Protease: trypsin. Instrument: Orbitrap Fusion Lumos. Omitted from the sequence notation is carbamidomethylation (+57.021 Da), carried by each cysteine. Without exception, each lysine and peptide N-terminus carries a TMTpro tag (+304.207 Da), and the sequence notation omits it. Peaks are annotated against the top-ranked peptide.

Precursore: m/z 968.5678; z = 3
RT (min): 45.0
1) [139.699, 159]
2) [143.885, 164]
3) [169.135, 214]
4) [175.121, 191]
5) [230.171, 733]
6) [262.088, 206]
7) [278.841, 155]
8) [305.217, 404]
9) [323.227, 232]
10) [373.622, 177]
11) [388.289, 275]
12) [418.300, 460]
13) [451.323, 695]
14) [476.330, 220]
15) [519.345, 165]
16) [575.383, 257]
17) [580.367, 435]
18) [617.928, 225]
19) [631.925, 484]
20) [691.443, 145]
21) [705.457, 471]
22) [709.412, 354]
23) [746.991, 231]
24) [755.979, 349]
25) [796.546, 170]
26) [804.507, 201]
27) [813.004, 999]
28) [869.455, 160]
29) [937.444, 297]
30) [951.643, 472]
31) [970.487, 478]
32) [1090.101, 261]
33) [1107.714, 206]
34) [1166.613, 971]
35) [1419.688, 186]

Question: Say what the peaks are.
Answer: {"451.323": "y1 +K", "580.367": "y2 +E", "709.412": "y3 +E", "970.487": "y5 +TC", "1166.613": "y7 +PV", "418.300": "b1 +L", "519.345": "b2 +T", "951.643": "b3 +K", "476.330": "b3++", "575.383": "b5++ +PT", "631.925": "b6++ +L", "705.457": "b7++ +F", "755.979": "b8++ +T", "813.004": "b9++ +N", "869.455": "y12-NH3++", "262.088": "int(TC)", "305.217": "intact tag"}

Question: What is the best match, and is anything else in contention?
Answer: LTKPTLFTNIPVTCEEK
Confidence in the match: 99%
Other possibilities: none in contention

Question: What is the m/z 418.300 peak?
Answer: It is b1 at m/z 418.300: the first residue (L), charge 1+.

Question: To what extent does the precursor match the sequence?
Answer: The calculated m/z equals 968.5626; accordingly, the error equals +5.4 ppm.

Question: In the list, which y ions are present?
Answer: y1, y2, y3, y5 and y7.

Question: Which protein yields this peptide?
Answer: Trafficking protein particle complex subunit 13 (Trappc13, Q3TIR1), residues 19 to 35.